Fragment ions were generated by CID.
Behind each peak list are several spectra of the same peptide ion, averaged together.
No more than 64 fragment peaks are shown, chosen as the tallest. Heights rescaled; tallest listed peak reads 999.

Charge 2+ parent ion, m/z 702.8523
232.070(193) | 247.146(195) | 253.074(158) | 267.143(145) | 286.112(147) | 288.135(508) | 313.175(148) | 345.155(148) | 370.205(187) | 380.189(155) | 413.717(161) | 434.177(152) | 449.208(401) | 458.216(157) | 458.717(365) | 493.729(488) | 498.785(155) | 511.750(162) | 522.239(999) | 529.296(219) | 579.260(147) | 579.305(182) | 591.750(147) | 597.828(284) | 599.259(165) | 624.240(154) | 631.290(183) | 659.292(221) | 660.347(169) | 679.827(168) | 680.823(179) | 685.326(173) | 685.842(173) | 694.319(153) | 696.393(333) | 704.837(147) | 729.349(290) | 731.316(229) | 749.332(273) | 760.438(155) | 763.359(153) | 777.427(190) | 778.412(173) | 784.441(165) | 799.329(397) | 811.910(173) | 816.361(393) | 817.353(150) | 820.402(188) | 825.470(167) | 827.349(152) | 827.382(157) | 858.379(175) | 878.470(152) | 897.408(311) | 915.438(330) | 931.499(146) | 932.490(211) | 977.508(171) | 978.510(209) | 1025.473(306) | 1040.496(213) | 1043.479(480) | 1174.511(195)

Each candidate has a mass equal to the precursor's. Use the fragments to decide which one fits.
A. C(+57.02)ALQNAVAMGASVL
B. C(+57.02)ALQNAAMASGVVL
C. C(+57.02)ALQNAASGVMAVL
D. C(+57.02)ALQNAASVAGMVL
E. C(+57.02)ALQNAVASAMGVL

Best fit: D
For the b and y ions, the match counts are 4 for A, 5 for B, 6 for C, 8 for D and 5 for E.

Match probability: 0.99
What each peak is: 232.070 is b2 | 288.135 is internal GMV | 345.155 is b3 | 694.319 is prec-17(2+) | 729.349 is b7 | 799.329 is b8-17 | 816.361 is b8 | 817.353 is b8+i | 897.408 is b9-18 | 915.438 is b9 | 932.490 is y10 | 1025.473 is b11-18 | 1043.479 is b11 | 1174.511 is b12